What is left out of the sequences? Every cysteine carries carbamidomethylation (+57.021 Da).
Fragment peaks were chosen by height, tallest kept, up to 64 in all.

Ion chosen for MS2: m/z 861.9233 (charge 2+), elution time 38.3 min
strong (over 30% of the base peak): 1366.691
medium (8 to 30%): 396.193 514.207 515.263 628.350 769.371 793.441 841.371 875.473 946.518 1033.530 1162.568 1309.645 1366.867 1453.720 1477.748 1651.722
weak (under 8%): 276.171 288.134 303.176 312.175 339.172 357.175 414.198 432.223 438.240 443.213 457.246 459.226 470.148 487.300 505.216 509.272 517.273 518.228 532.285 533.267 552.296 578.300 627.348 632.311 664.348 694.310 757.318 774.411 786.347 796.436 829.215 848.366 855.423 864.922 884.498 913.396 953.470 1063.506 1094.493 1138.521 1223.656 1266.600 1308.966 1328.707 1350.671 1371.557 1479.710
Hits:
1. EVQGFESATFLGYFK, 99%
PTMs: none | Elemental formula: C82H115N17O24 | Intensity explained: 51% | Bond coverage: 9 of 14
Matched peaks:
* 457.246 = y3
* 627.348 = y5
* 774.411 = y6
* 875.473 = y7
* 438.240 = y7 2+
* 946.518 = y8
* 1033.530 = y9
* 517.273 = y9 2+
* 1162.568 = y10
* 1309.645 = y11
* 1366.691 = y12
* 357.175 = b3
* 414.198 = b4
* 848.366 = b8
* 1266.600 = b12
* 276.171 = y2-H2O
* 339.172 = b3-H2O
* 396.193 = b4-H2O
* 432.223 = internal VQGF

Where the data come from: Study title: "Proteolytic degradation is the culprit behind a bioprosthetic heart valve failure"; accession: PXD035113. Derived from Homo sapiens. The study asks which factors drive structural valve deterioration of bioprosthetic heart valves fixed with ethylene glycol diglycidyl ether (EGDE) instead of glutaraldehyde. Proteomes of EGDE-treated bioprosthetic valves explanted because of structural valve deterioration were compared with native aortic valves excised for calcific aortic valve disease. The peptides result from digestion with trypsin. Mass spectrometer used: maXis.